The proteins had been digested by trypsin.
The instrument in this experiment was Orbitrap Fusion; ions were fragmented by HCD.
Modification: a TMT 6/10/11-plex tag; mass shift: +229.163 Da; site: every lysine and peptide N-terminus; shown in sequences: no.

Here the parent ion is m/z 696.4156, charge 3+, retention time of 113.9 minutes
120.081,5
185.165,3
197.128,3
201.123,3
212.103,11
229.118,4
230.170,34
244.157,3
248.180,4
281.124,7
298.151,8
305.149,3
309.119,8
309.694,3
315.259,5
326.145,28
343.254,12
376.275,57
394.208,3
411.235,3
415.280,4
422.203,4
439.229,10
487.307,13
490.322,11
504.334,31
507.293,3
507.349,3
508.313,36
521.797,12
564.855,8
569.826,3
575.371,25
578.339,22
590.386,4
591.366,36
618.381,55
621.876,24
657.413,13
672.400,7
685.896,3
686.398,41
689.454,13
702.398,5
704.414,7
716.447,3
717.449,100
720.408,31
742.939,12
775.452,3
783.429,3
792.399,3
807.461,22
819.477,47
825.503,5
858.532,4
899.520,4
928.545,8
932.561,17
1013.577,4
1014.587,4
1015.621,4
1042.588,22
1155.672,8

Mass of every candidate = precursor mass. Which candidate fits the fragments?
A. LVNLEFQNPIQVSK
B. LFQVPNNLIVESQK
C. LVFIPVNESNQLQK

Select B (LFQVPNNLIVESQK).

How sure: 99%
Fragment assignments:
* 376.275 = y1
* 504.334 = y2
* 591.366 = y3
* 720.408 = y4
* 819.477 = y5
* 932.561 = y6
* 685.896 = y10(2+)
* 343.254 = b1
* 490.322 = b2
* 618.381 = b3
* 717.449 = b4
* 928.545 = b6
* 1042.588 = b7
* 1155.672 = b8
* 487.307 = y2-NH3
* 244.157 = y2-NH3(2+)
* 702.398 = y4-H2O
* 315.259 = a1
* 590.386 = a3
* 689.454 = a4
* 1014.587 = a7
* 197.128 = int VP
* 201.123 = int VE-CO
* 212.103 = int PN
* 229.118 = int VE
* 326.145 = int PNN
* 439.229 = int QVPN
* 120.081 = immonium F
* 230.170 = whole tag